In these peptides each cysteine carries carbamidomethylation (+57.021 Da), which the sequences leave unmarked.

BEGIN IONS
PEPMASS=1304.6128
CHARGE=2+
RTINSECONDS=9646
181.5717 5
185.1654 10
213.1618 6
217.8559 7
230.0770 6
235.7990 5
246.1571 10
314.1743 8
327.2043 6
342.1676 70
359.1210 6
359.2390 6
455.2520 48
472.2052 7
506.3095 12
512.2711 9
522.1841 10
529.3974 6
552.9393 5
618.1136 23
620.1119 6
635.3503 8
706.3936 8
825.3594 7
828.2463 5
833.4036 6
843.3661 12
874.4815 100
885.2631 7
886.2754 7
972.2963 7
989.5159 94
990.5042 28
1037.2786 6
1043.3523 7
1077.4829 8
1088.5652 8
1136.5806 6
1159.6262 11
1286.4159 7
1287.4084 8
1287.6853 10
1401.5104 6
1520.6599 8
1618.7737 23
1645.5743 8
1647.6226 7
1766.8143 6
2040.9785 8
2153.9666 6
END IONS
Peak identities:
- 246.1571: y2
- 314.1743: a3
- 342.1676: b3
- 359.2390: y3
- 455.2520: b4
- 506.3095: y4
- 512.2711: b5
- 635.3503: y5
- 706.3936: y6
- 825.3594: b8-H2O
- 843.3661: b8
- 874.4815: y8
- 989.5159: y9
- 1077.4829: b10
- 1088.5652: y10
- 1159.6262: y11
- 1287.6853: y12
- 1520.6599: b14
- 1618.7737: y15
- 2153.9666: y20
Leading candidate: (+42.01)-ADLLGDDTFSDEQAVDPAAEFLAR, confident
Elemental formula: C113H170N28O43; Calculated mass: 2607.1977 Da; Intensity explained: 66%; Cleavages seen: 16 of 23; Source protein: Clathrin light chain (NEMVEDRAFT_v1g175828, A7SZR4); Residues: 2-25; Observed mass: 2607.211 Da; Order taken from the database: A1-L3, D6-T8, D11-E12, P17-A18, A23-R24

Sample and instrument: The sample originates from Nematostella vectensis. Sample details: material: whole polyps (3 females pooled); strain: North Carolina population; treatment: control (20 °C, normal conditions). The digest was prepared with trypsin. MS instrument: Q Exactive | fragmentation: HCD.